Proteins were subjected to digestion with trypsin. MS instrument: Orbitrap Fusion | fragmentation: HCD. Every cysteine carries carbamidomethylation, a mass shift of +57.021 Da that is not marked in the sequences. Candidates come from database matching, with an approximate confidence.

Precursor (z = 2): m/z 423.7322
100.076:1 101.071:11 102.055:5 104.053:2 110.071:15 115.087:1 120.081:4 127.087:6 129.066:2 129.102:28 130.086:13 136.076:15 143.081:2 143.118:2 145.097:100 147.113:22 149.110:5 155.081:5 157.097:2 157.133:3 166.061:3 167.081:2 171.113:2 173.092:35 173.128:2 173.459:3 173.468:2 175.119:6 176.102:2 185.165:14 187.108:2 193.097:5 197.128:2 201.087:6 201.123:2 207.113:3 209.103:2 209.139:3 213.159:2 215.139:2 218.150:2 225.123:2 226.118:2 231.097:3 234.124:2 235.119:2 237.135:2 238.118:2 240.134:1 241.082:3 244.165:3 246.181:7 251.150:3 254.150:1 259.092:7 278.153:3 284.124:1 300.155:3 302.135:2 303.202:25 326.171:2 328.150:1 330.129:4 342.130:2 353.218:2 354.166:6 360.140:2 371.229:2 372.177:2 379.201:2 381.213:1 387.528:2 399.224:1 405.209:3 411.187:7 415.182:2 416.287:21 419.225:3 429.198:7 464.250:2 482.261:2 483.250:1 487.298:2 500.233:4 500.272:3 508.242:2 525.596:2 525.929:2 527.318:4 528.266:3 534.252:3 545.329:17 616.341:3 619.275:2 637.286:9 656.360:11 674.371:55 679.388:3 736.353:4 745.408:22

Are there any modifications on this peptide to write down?
No modifications to list.

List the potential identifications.
TAEELGVK
Estimated probability: 99%

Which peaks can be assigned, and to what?
102.055 [imm E], 129.102 [y1-H2O], 130.086 [y1-NH3], 143.118 [LG-CO internal], 145.097 [a2], 147.113 [y1], 155.081 [b2-H2O], 157.097 [GV internal], 171.113 [LG internal], 173.092 [b2], 201.087 [AE internal], 231.097 [EE-CO internal], 241.082 [EE-H2O internal], 246.181 [y2], 259.092 [EE internal], 284.124 [b3-H2O], 300.155 [ELG internal], 302.135 [b3], 303.202 [y3], 330.129 [AEE internal], 354.166 [EEL-H2O internal], 372.177 [EEL internal], 399.224 [ELGV internal], 416.287 [y4], 429.198 [EELG internal], 527.318 [y5-H2O], 545.329 [y5], 656.360 [y6-H2O], 674.371 [y6], 745.408 [y7]

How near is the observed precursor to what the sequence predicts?
The theoretical value, m/z 423.7320, yields a relative error of +0.5 ppm.

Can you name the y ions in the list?
y1, y2, y3, y4, y5, y6 and y7.

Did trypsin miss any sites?
No missed sites.

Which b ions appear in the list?
b2 and b3.